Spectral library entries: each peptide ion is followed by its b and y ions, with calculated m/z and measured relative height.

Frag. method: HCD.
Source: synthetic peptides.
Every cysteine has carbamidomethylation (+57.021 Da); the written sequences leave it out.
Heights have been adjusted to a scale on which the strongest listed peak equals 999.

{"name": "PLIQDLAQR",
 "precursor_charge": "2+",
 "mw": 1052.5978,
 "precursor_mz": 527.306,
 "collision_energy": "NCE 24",
 "ions": [[175.119, 50, "y1"], [211.144, 749, "b2"], [303.178, 50, "y2"], [324.228, 240, "b3"], [365.696, 20, "y6^2+"], [374.215, 110, "y3"], [422.238, 90, "y7^2+"], [452.287, 110, "b4"], [478.780, 60, "y8^2+"], [487.299, 180, "y4"], [567.314, 110, "b5"], [602.326, 310, "y5"], [680.398, 40, "b6"], [730.384, 699, "y6"], [751.435, 20, "b7"], [843.468, 999, "y7"], [879.493, 20, "b8"], [956.552, 190, "y8"]]}

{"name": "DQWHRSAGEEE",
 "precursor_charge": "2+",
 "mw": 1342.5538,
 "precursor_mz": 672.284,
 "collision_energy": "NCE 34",
 "ions": [[148.060, 320, "y1"], [244.093, 999, "b2"], [277.103, 160, "y2"], [362.170, 30, "b5^2+"], [405.686, 90, "b6^2+"], [430.172, 110, "b3"], [441.204, 130, "b7^2+"], [457.702, 150, "y8^2+"], [469.715, 190, "b8^2+"], [534.236, 739, "b9^2+"], [550.741, 330, "y9^2+"], [567.231, 100, "b4"], [598.758, 699, "b10^2+"], [614.771, 100, "y10^2+"], [621.236, 30, "y6"], [723.332, 140, "b5"], [777.337, 420, "y7"], [810.364, 50, "b6"], [881.401, 120, "b7"], [914.396, 549, "y8"], [938.423, 80, "b8"], [1067.465, 160, "b9"], [1100.476, 330, "y9"], [1196.508, 40, "b10"]]}

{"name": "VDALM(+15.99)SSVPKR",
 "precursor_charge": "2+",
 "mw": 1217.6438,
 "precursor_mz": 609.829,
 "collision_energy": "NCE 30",
 "ions": [[175.119, 220, "y1"], [215.103, 380, "b2"], [286.140, 789, "b3"], [303.214, 50, "y2"], [399.224, 100, "b4"], [400.267, 729, "y3"], [410.721, 200, "y7^2+"], [467.263, 290, "y8^2+"], [499.335, 150, "y4"], [502.781, 500, "y9^2+"], [546.259, 60, "b5"], [560.295, 290, "y10^2+"], [586.367, 270, "y5"], [673.399, 999, "y6"], [720.323, 10, "b7"], [820.435, 809, "y7"], [933.519, 170, "y8"], [1004.556, 130, "y9"], [1119.583, 100, "y10"]]}

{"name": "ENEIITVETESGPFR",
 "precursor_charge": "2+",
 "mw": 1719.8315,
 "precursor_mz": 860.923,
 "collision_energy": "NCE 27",
 "ions": [[175.119, 30, "y1"], [244.093, 140, "b2"], [373.135, 569, "b3"], [419.240, 40, "y3"], [476.262, 100, "y4"], [486.219, 330, "b4"], [563.294, 120, "y5"], [599.304, 80, "b5"], [692.336, 80, "y6"], [700.351, 30, "b6"], [793.384, 200, "y7"], [799.420, 20, "b7"], [922.427, 619, "y8"], [1021.495, 340, "y9"], [1122.543, 999, "y10"], [1235.627, 619, "y11"], [1348.711, 100, "y12"], [1477.753, 30, "y13"]]}

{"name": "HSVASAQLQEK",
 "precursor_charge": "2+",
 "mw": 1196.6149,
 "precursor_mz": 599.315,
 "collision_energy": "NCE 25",
 "ions": [[147.113, 120, "y1"], [225.098, 999, "b2"], [276.155, 110, "y2"], [324.167, 330, "b3"], [395.204, 210, "b4"], [397.711, 60, "b8^2+"], [404.214, 90, "y3"], [461.741, 10, "b9^2+"], [482.236, 70, "b5"], [517.298, 80, "y4"], [526.262, 40, "b10^2+"], [530.785, 20, "y10^2+"], [553.273, 50, "b6"], [645.357, 80, "y5"], [681.331, 160, "b7"], [716.394, 100, "y6"], [794.416, 120, "b8"], [803.426, 300, "y7"], [874.463, 589, "y8"], [922.474, 140, "b9"], [973.531, 909, "y9"], [1051.517, 110, "b10"], [1060.563, 749, "y10"]]}

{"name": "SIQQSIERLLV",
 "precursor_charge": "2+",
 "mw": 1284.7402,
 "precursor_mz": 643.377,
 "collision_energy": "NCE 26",
 "ions": [[118.086, 40, "y1"], [201.123, 230, "b2"], [231.170, 190, "y2"], [329.182, 240, "b3"], [344.254, 20, "y3"], [457.241, 80, "b4"], [471.754, 999, "b8^2+"], [500.355, 120, "y4"], [528.296, 430, "b9^2+"], [543.319, 280, "y9^2+"], [544.273, 60, "b5"], [584.838, 130, "b10^2+"], [629.398, 240, "y5"], [657.357, 10, "b6"], [742.482, 180, "y6"], [786.399, 10, "b7"], [829.514, 470, "y7"], [942.500, 170, "b8"], [957.573, 470, "y8"], [1055.584, 529, "b9"], [1085.631, 240, "y9"], [1168.668, 70, "b10"]]}

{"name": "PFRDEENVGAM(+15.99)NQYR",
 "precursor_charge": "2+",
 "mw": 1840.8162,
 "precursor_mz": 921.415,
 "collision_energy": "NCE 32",
 "ions": [[175.119, 796, "y1"], [338.182, 135, "y2"], [401.230, 406, "b3"], [516.257, 999, "b4"], [580.284, 135, "y4"], [645.299, 660, "b5"], [752.828, 135, "b13^2+"], [774.342, 931, "b6"], [799.355, 119, "y13^2+"], [855.378, 643, "y7"], [872.889, 271, "y14^2+"], [888.385, 339, "b7"], [954.446, 186, "y8"], [987.453, 610, "b8"], [1044.474, 152, "b9"], [1068.489, 457, "y9"], [1115.512, 440, "b10"], [1197.532, 356, "y10"], [1262.547, 474, "b11"], [1326.574, 169, "y11"], [1441.601, 186, "y12"]]}

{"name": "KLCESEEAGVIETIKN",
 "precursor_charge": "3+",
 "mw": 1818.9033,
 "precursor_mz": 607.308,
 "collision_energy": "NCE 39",
 "ions": [[133.061, 823, "y1"], [242.186, 382, "b2"], [261.156, 999, "y2"], [374.240, 147, "y3"], [402.217, 118, "b3"], [475.287, 323, "y4"], [531.260, 147, "b4"], [604.330, 411, "y5"], [618.292, 88, "b5"], [717.414, 382, "y6"], [747.334, 323, "b6"], [873.504, 118, "y8"], [876.377, 470, "b7"], [1004.435, 441, "b9"], [1103.504, 206, "b10"]]}

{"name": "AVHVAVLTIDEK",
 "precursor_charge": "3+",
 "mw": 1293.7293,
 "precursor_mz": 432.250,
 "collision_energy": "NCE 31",
 "ions": [[147.113, 210, "y1"], [171.113, 50, "b2"], [239.642, 10, "b5^2+"], [252.637, 30, "y4^2+"], [276.155, 480, "y2"], [303.161, 30, "y5^2+"], [308.172, 559, "b3"], [391.182, 619, "y3"], [407.240, 500, "b4"], [478.277, 999, "b5"], [504.266, 400, "y4"], [577.346, 779, "b6"], [605.314, 809, "y5"], [690.430, 120, "b7"], [718.398, 160, "y6"], [791.477, 20, "b8"]]}

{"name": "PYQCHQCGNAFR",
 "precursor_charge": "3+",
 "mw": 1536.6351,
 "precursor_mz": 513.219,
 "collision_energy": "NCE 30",
 "ions": [[175.119, 130, "y1"], [261.123, 150, "b2"], [322.187, 80, "y2"], [343.639, 20, "b5^2+"], [389.182, 60, "b3"], [393.224, 100, "y3"], [407.669, 120, "b6^2+"], [426.693, 30, "y7^2+"], [495.222, 220, "y8^2+"], [507.267, 160, "y4"], [549.213, 30, "b4"], [564.289, 300, "y5"], [573.216, 20, "b9^2+"], [575.237, 290, "y9^2+"], [608.735, 20, "b10^2+"], [639.267, 230, "y10^2+"], [686.271, 90, "b5"], [720.798, 999, "y11^2+"], [724.320, 430, "y6"], [852.378, 310, "y7"], [989.437, 110, "y8"], [1149.468, 70, "y9"]]}

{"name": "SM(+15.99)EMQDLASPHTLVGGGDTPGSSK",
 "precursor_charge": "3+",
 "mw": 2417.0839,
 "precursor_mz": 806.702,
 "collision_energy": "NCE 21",
 "ions": [[235.075, 40, "b2"], [364.117, 30, "b3"], [495.158, 20, "b4"], [656.828, 10, "y14^2+"], [705.355, 50, "y15^2+"], [729.324, 10, "b13^2+"], [748.871, 90, "y16^2+"], [778.858, 20, "b14^2+"], [784.389, 50, "y17^2+"], [807.369, 999, "b15^2+"], [840.931, 20, "y18^2+"], [851.327, 10, "b7"], [862.390, 30, "y10"], [898.445, 40, "y19^2+"], [922.365, 20, "b8"], [961.458, 10, "y11"], [962.474, 50, "y20^2+"], [1027.994, 40, "y21^2+"], [1092.516, 80, "y22^2+"]]}